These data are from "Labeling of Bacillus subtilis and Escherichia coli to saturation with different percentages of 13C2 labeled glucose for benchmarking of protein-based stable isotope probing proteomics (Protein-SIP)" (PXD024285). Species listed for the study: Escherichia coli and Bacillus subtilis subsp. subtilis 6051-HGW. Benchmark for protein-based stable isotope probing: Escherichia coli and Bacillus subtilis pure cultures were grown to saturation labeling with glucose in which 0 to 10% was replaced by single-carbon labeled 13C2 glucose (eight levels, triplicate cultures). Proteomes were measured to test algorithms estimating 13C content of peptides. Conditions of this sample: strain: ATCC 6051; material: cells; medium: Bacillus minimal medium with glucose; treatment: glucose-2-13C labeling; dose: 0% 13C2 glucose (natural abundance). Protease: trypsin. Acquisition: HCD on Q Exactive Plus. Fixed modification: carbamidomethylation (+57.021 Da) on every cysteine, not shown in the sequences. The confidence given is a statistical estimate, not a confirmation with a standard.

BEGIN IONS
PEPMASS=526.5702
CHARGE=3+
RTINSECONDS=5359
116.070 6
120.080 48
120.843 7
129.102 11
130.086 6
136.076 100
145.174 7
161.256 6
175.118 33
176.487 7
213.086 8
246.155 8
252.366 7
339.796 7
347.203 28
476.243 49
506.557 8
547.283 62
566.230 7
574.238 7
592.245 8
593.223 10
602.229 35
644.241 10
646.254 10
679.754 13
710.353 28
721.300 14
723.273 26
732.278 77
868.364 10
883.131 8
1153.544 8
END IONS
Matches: {"TPDFMFEYAETAR": "99%"}
Modifications: none
Cleavages seen: 7 of 12
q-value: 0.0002
Protein: N5-carboxyaminoimidazole ribonucleotide mutase (purE, P12044)
Position in protein: 42-54
Protein's organism: Bacillus subtilis
What each peak is:
175.118 y1
246.155 y2
347.203 y3
476.243 y4
547.283 y5
710.353 y6
592.245 b5
868.364 b7
574.238 b5-H2O
721.300 b6-H2O
213.086 internal PD
120.080 imm F
136.076 imm Y